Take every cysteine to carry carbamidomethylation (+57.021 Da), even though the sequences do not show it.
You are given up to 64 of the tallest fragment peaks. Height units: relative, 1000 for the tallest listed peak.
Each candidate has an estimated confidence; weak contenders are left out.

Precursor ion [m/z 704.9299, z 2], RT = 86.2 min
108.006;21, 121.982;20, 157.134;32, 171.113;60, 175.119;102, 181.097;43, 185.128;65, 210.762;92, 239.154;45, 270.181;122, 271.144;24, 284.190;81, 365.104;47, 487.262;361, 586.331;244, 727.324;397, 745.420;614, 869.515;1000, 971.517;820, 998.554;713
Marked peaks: 175.12: y1 +R; 487.26: y4 +PQS; 586.33: y5 +V; 869.52: y8 +GLL; 998.55: y9 +E; 185.13: b2 +AL; 157.13: a2; 171.11: GL internal
ID: ALLLEGLLVPQSR - 99%
Mods: none
Elemental formula: C64H113N17O18
Calculated mass: 1407.8449 Da
Error: +0.2 ppm
Cleavages seen: 6 of 12
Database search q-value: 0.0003
Organism: Chlamydomonas reinhardtii
Neutral mass: 1407.845 Da

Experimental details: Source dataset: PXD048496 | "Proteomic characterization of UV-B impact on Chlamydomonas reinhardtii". The origin of the sample is Chlamydomonas reinhardtii. Sample conditions: material: cells, membrane-enriched pellet; treatment: control (UV-B blocked); time: 16 h; medium: High Salt Medium. Proteolysis: trypsin. MS instrument: Q Exactive HF.